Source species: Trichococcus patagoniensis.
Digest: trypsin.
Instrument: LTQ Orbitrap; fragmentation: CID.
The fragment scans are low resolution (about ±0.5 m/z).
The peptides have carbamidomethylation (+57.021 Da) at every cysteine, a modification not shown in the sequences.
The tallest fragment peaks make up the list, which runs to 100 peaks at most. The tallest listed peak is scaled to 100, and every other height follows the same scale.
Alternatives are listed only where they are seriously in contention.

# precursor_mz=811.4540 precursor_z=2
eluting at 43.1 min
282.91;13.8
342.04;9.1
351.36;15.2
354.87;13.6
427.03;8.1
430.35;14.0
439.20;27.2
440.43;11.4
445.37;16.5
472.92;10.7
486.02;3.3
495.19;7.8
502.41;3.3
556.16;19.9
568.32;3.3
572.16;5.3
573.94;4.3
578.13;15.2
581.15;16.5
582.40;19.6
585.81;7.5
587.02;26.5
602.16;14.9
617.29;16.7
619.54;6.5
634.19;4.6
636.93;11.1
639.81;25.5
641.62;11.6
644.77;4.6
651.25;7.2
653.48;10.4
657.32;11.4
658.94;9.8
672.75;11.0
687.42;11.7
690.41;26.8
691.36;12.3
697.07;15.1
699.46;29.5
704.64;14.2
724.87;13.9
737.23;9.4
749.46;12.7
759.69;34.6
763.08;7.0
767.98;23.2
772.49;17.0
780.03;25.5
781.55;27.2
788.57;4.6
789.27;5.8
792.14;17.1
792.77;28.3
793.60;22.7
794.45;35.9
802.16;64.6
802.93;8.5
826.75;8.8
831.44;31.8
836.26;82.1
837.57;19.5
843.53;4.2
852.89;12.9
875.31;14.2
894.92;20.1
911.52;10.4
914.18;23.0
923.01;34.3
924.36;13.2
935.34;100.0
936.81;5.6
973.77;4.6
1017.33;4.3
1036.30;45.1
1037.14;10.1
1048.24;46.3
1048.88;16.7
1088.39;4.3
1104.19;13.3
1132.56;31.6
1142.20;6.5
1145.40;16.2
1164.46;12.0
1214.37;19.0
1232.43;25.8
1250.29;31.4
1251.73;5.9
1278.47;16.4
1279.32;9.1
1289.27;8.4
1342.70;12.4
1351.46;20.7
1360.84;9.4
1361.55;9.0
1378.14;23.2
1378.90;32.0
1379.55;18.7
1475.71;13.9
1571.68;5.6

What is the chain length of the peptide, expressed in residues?
14 residues.

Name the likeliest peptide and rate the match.
  LTEDDLVHILTQPK, 90%

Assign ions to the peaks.
y4 472.92 | y6 +IL 699.46 | y7 +H 836.26 | y8 +V 935.34 | y9 +L 1048.24 | y10^2+ +D 582.40 | y11 +D 1278.47 | y11^2+ 639.81 | b5 573.94 | b8 +LVH 923.01 | b9 +I 1036.30 | b11 +LT 1250.29 | b13 +QP 1475.71 | y5-18 568.32 | b5-18 556.16 | b11-18 1232.43 | b12-17 1361.55 | precursor-18^2+ 802.16 | b9 M+1 1037.14 | y11 M+1 1279.32

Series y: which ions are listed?
y4, y6, y7, y8, y9, y10 and y11.

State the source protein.
ATP-dependent Clp protease ATP-binding subunit ClpX (clpX, A0A2T5ILN0), residues 312 to 325.

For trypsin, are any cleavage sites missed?
None present.